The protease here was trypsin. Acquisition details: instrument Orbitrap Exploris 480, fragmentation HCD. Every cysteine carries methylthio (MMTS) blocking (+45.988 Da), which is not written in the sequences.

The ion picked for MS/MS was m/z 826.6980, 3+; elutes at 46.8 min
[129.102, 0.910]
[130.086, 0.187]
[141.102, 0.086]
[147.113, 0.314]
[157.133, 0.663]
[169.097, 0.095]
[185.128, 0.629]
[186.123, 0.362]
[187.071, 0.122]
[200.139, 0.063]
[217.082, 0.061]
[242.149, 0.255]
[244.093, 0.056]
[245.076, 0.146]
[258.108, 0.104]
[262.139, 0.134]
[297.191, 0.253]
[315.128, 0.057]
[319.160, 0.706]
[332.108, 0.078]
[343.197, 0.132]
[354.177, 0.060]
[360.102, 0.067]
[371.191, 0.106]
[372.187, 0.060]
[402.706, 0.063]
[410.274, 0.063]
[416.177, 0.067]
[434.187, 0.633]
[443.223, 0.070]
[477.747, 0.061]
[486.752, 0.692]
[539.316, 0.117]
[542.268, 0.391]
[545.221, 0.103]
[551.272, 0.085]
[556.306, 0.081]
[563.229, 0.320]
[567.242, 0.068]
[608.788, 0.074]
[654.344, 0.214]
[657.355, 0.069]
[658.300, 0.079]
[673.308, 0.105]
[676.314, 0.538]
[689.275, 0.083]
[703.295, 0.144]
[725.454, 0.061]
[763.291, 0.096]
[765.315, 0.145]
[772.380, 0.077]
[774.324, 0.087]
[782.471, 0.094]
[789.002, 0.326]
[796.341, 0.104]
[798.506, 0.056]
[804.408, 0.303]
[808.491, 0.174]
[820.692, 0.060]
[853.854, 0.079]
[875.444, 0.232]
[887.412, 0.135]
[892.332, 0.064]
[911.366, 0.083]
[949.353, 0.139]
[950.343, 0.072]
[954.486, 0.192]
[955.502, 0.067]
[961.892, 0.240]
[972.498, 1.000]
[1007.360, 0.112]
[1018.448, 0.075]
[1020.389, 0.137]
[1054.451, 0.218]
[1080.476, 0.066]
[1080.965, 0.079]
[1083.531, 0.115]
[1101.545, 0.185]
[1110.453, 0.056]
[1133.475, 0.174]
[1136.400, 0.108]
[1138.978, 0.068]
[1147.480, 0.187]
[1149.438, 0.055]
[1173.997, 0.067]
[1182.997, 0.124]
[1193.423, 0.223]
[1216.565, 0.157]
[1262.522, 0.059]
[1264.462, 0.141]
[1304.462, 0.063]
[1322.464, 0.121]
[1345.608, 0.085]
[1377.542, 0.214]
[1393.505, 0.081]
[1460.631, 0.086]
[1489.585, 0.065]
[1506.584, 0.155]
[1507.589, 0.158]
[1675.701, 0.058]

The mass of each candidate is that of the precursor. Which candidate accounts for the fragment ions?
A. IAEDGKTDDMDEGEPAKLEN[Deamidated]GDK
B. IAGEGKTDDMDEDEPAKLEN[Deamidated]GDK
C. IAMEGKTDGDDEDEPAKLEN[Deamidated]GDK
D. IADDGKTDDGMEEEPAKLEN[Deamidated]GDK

IAGEGKTDDMDEDEPAKLEN[Deamidated]GDK, listed as B. Looking at matched b and y ions, we get 20 for A, 39 for B, 29 for C and 20 for D.

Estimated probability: 99%
Fragment ions: 972.498: y9 | 129.102: y1-18 | 319.160: y3 | 486.752: y9(2+) | 157.133: a2 | 434.187: y4 | 185.128: b2 | 676.314: y6 | 542.268: y10-18(2+) | 186.123: internal-GK | 789.002: y22(3+) | 563.229: y5 | 147.113: y1 | 804.408: y7 | 242.149: b3 | 297.191: internal-PAK | 961.892: y17(2+) | 875.444: y8 | 1054.451: y19(2+) | 654.344: internal-PAKLEN[Deamidated] | 1377.542: b13 | 954.486: y9-18 | 130.086: y1-17 | 1147.480: y21(2+) | 1101.545: y10 | 1133.475: b11 | 1507.589: b14+i | 1216.565: y11 | 1506.584: b14 | 245.076: internal-DE | 887.412: b9 | 262.139: y2 | 343.197: a4 | 1182.997: y22(2+) | 187.071: internal-GE | 539.316: internal-PAKLE | 1083.531: y10-18 | 371.191: b4 | 673.308: y12(2+) | 258.108: internal-AGE | 796.341: y14(2+) | 545.221: y5-18 | 169.097: internal-PA | 141.102: internal-PA-28 | 1460.631: y13 | 551.272: y10(2+) | 1345.608: y12 | 689.275: b13(2+) | 911.366: y16(2+) | 556.306: b6 | 658.300: y6-18 | 853.854: y15(2+) | 332.108: internal-TDD | 772.380: b8 | 1018.448: b10 | 608.788: y11(2+) | 657.355: b7 | 1138.978: y21-17(2+) | 567.242: b11(2+) | 360.102: internal-DED | 416.177: y4-18 | 1173.997: y22-18(2+) | 410.274: internal-PAKL | 402.706: y7(2+) | 200.139: internal-AK | 217.082: internal-TD | 477.747: y9-18(2+) | 372.187: internal-GEGK | 820.692: precursor-18(3+) | 1262.522: b12 | 315.128: internal-AGEG | 1110.453: y20-17(2+) | 244.093: internal-GEG